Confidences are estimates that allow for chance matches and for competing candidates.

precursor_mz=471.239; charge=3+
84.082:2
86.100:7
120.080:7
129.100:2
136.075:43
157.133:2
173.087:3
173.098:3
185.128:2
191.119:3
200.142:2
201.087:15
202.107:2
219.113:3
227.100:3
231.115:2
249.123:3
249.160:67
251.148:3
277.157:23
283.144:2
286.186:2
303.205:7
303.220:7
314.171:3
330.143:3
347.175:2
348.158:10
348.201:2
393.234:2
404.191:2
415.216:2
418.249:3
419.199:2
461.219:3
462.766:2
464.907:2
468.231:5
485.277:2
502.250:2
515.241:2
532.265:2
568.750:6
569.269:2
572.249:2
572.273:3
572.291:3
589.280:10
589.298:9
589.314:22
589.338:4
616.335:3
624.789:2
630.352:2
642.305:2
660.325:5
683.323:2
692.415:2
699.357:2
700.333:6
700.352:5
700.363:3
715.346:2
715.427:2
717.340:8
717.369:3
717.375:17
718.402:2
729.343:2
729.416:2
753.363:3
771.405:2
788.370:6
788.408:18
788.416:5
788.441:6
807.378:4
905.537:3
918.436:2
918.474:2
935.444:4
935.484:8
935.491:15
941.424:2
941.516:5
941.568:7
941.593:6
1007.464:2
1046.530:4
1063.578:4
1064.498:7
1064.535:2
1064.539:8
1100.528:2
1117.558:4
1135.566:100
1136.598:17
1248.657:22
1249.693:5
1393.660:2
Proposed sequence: YLAEFAQGNDRK
Estimated confidence: near certain
Calculated mass: 1410.6892 Da
Matched intensity: 61%
Cleavages seen: 10 of 11
Stretches of unproven order: R11-K12
Annotation:
y10	1135.57
a2	249.16
imm. Y	136.08
b2	277.16
y11	1248.66
y7	788.41
internal-AE	201.09
internal-AEF	348.16
y5	589.30
y8	935.48
imm. L/I	86.10
imm. F	120.08
y2	303.22
y9	1064.50
y6-NH3	700.33
y8++	468.23
y9-H2O	1046.53
y10-H2O	1117.56
internal-LAE	314.17
y11-NH3++	616.34
y5-NH3	572.27
internal-FA	219.11
internal-FA-CO	191.12
y3	418.25
internal-AEF-H2O	330.14
y6	717.37
y8-NH3	918.44
y4	532.27
internal-LA	185.13
y7-NH3	771.41
y4-NH3	515.24
y2-NH3	286.19
y6-H2O	699.36
internal-FAQG	404.19
imm. K-NH3	84.08
internal-AEFA	419.20
internal-LA-CO	157.13
internal-FAQ	347.18
b3	348.20
b11-NH3++	624.79

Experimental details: Sample: Xenopus laevis. Proteome analysis of blastocoel fluid from Xenopus laevis embryos to identify secreted proteins, using sensitive nanoLC-MS/MS with miniaturized spray columns. Peptides were produced with trypsin as the protease.